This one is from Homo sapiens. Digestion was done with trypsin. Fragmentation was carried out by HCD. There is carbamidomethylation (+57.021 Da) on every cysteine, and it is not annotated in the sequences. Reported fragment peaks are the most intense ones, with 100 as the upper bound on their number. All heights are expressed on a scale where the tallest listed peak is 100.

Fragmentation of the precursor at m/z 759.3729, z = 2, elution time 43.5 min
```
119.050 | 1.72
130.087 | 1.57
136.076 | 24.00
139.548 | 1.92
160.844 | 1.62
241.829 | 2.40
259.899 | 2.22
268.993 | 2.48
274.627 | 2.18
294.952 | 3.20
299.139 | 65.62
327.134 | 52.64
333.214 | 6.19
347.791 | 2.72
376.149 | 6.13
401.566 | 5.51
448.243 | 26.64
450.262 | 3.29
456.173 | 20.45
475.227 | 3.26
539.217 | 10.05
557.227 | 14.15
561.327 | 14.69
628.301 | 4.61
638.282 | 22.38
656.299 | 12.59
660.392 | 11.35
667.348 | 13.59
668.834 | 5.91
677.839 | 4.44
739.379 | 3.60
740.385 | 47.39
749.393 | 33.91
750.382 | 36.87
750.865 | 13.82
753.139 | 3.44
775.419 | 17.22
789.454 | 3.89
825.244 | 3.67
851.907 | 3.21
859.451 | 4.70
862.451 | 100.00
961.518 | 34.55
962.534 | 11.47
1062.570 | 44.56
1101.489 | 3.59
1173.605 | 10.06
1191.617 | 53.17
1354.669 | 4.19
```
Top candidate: YYETVSDVLN[Deamidated]SVK 99%
Modifications: deamidation on N10 | Theoretical neutral mass: 1516.7297 Da | Precursor error: +1.0 ppm | Matched intensity: 73% | Bond coverage: 10 of 12 | From protein: Conserved oligomeric Golgi complex subunit 2 (COG2, Q14746) | Precursor neutral mass: 1516.731 Da | Residues the ladder does not order: S11-K13
Fragment matches: 333.214 (y3) | 448.243 (y4) | 561.327 (y5) | 660.392 (y6) | 775.419 (y7) | 862.451 (y8) | 961.518 (y9) | 1062.570 (y10) | 1191.617 (y11) | 1354.669 (y12) | 677.839 (y12++) | 327.134 (b2) | 456.173 (b3) | 557.227 (b4) | 656.299 (b5) | 130.087 (y1-NH3) | 1173.605 (y11-H2O) | 668.834 (y12-H2O++) | 539.217 (b4-H2O) | 638.282 (b5-H2O) | 299.139 (a2) | 628.301 (a5) | 750.865 (p-NH3++) | 136.076 (imm. Y)